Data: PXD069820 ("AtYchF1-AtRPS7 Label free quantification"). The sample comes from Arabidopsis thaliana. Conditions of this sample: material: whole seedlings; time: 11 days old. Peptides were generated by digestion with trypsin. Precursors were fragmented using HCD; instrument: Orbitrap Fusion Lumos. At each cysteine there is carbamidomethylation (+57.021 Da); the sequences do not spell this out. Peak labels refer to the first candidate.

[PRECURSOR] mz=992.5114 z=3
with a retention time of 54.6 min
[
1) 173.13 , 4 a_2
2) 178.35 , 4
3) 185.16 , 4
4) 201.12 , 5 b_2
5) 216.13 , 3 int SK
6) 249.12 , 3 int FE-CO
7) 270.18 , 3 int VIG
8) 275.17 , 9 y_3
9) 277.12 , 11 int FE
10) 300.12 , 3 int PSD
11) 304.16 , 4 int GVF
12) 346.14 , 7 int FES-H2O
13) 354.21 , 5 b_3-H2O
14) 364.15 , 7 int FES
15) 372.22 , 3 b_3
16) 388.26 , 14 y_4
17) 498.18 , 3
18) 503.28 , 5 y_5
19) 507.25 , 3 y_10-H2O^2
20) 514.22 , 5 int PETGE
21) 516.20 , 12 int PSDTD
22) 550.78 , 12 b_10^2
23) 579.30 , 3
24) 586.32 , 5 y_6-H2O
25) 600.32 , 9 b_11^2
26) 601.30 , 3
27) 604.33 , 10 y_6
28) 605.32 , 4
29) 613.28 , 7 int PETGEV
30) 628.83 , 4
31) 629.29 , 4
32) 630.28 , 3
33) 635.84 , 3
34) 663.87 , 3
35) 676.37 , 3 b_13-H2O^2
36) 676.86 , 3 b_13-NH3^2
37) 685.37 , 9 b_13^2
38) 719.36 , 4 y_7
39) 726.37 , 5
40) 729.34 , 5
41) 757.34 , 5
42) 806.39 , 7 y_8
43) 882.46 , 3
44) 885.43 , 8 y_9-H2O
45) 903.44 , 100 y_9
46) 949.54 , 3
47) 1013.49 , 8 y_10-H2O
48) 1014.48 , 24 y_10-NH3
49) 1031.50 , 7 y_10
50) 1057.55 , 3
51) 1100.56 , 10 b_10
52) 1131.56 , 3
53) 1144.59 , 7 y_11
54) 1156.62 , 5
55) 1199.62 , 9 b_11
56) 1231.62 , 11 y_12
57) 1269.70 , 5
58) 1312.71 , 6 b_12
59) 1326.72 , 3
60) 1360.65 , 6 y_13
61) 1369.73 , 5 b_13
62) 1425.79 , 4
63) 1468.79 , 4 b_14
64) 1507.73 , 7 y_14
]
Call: VTK[Carbamyl]SKPETGEVIGVFESLQPSDTDLGAK
P(correct): 85%
PTMs: carbamylation on K3
Matched intensity: 83%
Source protein: Oxygen-evolving enhancer protein 1-1, chloroplastic (PSBO1, P23321)
Protein positions: 289-316
Organism: Arabidopsis thaliana
Observed mass: 2974.512 Da